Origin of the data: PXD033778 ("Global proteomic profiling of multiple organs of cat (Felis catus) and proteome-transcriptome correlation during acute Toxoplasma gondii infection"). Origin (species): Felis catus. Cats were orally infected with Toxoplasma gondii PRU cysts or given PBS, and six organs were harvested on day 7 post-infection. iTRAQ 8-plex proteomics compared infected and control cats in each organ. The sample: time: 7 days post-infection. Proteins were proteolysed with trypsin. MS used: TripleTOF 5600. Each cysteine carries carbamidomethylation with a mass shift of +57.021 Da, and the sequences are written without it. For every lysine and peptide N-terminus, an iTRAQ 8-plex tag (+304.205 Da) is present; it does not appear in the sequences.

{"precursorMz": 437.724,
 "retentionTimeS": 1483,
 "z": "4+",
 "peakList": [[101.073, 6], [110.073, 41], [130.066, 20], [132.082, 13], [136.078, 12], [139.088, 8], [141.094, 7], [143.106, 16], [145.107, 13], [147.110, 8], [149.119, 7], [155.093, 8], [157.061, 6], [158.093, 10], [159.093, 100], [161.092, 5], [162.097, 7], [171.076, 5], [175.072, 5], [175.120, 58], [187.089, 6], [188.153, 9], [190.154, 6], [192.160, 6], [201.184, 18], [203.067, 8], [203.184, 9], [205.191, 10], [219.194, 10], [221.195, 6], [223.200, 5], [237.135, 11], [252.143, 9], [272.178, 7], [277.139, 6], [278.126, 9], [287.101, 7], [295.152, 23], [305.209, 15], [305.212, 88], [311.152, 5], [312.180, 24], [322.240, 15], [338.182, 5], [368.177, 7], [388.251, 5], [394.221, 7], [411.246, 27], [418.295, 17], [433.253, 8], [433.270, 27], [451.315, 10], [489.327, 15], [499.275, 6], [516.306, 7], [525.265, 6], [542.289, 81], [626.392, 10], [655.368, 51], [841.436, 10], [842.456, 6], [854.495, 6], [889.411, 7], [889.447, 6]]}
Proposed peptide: QTSDGNWLMVHR
Chance of being right: 99%
PTMs: only the fixed ones; Chemical formula: C68[13C]7H118N23[15N]O22S; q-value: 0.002; Order taken from the database: T2-D4, G5-N6
Peak annotations: 175.120 is y1, 312.180 is y2, 411.246 is y3, 542.289 is y4, 655.368 is y5, 841.436 is y6, 338.182 is y8+++, 433.270 is b1, 158.093 is y1-NH3, 295.152 is y2-NH3, 394.221 is y3-NH3, 525.265 is y4-NH3, 516.306 is b2-H2O, 889.447 is b6-H2O, 175.072 is internal SD-CO, 203.067 is internal SD, 237.135 is internal VH, 287.101 is internal DGN, 368.177 is internal MVH, 110.073 is immonium H, 159.093 is immonium W, 305.212 is tag ion